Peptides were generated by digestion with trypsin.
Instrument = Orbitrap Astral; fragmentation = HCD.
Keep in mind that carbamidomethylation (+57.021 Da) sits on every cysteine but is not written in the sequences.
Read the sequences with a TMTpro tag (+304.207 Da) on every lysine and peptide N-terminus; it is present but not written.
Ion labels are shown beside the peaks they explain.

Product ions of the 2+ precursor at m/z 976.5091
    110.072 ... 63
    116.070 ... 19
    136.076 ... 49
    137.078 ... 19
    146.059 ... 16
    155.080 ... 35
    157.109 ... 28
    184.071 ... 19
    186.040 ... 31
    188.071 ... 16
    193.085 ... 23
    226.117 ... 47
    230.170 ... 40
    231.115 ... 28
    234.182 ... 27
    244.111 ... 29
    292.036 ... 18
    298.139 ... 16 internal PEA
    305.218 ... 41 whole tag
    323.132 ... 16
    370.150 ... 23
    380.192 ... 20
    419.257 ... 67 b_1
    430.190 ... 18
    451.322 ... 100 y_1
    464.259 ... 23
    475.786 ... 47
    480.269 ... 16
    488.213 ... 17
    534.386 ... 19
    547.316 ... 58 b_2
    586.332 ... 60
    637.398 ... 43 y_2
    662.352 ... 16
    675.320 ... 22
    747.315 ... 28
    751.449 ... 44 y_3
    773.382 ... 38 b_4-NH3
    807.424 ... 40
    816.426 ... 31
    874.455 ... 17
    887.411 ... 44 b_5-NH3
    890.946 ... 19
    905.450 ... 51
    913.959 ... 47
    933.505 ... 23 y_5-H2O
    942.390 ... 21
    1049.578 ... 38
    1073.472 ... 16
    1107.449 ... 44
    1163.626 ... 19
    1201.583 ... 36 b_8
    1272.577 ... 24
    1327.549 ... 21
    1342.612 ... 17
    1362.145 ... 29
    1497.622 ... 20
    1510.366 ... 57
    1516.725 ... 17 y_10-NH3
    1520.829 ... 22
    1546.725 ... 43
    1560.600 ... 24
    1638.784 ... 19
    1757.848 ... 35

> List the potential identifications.
NQQDNPEANWK, secure, 99%

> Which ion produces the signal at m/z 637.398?
The ion y_2 accounts for m/z 637.398: the last 2 residues (WK), charge 1+.